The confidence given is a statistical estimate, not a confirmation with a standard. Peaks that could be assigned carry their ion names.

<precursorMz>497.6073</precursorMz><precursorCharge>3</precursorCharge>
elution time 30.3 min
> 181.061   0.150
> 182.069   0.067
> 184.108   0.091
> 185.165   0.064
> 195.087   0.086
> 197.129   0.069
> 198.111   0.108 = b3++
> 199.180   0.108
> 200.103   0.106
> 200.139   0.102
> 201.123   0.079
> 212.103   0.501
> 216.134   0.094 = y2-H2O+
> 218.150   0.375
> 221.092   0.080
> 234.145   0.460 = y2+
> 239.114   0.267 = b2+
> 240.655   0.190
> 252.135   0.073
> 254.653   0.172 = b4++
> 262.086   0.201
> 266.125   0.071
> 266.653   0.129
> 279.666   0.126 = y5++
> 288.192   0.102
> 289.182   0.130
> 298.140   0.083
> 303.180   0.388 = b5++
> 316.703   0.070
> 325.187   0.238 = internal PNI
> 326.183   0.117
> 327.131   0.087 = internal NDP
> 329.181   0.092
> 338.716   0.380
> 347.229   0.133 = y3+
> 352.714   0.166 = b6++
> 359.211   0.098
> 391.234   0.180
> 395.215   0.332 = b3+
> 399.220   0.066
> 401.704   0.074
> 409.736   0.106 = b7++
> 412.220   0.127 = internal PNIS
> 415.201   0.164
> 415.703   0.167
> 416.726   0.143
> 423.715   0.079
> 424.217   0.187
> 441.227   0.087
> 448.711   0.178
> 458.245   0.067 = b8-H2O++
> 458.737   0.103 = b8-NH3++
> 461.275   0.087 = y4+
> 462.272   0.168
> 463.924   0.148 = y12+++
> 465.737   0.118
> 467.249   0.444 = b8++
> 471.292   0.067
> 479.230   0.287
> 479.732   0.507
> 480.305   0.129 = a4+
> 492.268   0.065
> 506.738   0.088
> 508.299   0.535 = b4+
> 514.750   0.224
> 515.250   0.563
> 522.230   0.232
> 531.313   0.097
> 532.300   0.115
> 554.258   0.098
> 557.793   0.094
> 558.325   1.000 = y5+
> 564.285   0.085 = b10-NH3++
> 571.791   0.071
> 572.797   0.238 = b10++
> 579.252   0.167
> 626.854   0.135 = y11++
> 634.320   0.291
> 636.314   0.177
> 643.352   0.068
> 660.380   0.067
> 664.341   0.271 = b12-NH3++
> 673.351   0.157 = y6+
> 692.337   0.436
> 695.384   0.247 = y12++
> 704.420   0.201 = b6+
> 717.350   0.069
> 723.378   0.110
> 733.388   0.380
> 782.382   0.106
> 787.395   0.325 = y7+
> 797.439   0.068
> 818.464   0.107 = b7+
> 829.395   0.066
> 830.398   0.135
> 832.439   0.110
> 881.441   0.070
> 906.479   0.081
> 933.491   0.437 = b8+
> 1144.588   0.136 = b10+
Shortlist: {"THRLPVNDPNISK": "very strong, 99%"}
Calculated monoisotopic mass: 1489.8001 Da
Precursor mass error: -0.0 ppm
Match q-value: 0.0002
Source protein: Uncharacterized protein (CT2069, Q8KAT6)
Residues: 79-91
Neutral mass: 1489.800 Da
Looks chimeric with: RYSDGLHQAIEAK, charge 3, m/z 496.59; its peaks: y2+ 218.150, b4+ 522.230, y5+ 531.313, b5+ 579.252, b6+ 692.337, b7+ 829.395

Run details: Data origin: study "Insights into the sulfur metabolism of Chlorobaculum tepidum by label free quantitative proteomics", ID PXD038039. Species of origin: Chlorobaculum tepidum TLS. Experimental condition: material: extracellular sulfur globules; time: 40 hours post incubation. Proteins were digested with trypsin. The fragmentation method was HCD.